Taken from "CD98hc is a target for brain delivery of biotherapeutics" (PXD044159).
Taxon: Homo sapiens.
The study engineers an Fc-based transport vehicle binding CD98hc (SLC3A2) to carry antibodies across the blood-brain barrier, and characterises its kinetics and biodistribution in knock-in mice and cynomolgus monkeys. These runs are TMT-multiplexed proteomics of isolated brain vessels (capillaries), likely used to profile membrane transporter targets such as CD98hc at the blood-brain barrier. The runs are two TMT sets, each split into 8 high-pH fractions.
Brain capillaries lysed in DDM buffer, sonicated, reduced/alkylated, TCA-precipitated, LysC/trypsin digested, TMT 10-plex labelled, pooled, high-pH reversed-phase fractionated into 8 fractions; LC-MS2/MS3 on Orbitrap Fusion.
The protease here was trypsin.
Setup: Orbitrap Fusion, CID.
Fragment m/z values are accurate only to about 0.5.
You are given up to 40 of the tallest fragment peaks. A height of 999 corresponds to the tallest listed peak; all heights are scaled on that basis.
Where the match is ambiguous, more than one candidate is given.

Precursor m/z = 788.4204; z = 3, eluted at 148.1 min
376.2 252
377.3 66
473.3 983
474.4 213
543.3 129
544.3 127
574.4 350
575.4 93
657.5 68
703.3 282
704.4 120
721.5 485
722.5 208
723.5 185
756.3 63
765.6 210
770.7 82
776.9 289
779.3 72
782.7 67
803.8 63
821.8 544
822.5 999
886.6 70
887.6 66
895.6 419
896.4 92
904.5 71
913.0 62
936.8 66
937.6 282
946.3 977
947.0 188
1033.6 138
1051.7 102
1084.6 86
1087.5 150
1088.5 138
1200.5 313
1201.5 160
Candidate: FPEEEAPSTVLSQNLFTPK[+229.1629]
Probability correct: 0.99
Runners-up: n/a
Chemical formula: C105[13C]4H168N23[15N]O34; Calculated mass: 2362.2259 Da; Precursor error: +5.7 ppm; Backbone bonds with an ion: 8 of 18; From protein: Dolichyl-diphosphooligosaccharide--protein glycosyltransferase subunit 2 (RPN2, P04844); Organism: Homo sapiens; Observed mass: 2362.239 Da; Residues whose order the peaks leave open: F1-A6, P7-V10, S12-N14
Marked peaks: y1 (376.2), y1 iso1 (377.3), y2 (473.3), y2 iso1 (474.4), y3 (574.4), y3 iso1 (575.4), b6 (703.3), b6 iso1 (704.4), y4 (721.5), y4 iso1 (722.5), b14-H2O 2+ (756.3), b14 2+ (765.6), b15 2+ (821.8), b16-H2O 2+ (886.6), b16 2+ (895.6), b17 2+ (946.3), b10 (1087.5), b11 (1200.5), b11 iso1 (1201.5)